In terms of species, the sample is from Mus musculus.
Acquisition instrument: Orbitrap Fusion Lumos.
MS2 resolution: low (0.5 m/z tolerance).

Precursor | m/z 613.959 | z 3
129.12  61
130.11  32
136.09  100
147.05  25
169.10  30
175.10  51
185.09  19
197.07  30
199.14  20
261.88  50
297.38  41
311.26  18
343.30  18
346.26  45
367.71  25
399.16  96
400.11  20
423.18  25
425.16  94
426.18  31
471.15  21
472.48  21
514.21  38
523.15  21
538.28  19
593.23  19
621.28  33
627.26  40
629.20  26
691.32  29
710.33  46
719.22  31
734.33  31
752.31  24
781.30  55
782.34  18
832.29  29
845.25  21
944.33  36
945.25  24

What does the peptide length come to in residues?
Its length is 15 residues.

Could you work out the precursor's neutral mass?
The neutral mass is 1838.855 Da, from (m/z − 1.00728) × 3.

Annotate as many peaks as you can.
y1 at 175.10; y3 at 399.16; y4 at 514.21; y5 at 627.26; y7 at 845.25; y7^2 at 423.18; b4 at 523.15; b6 at 719.22; b7 at 832.29; b2-17 at 197.07; b4-98 at 425.16; b6-98 at 621.28; b6-98^2 at 311.26; b7-98 at 734.33; b7-98^2 at 367.71; a6 at 691.32; immonium Y at 136.09; y3 13C at 400.11; b4-98 13C at 426.18

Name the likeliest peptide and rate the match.
GRQT(+79.97)PVLYAM(+15.99)LDHSR
Estimated confidence: very strong
Runners-up: nothing close

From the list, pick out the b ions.
b4, b6 and b7.

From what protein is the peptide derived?
Myelin protein P0 (Mpz, P27573), residues 213 to 227.

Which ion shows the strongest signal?
m/z 136.09 represents immonium Y, namely the immonium ion of tyrosine.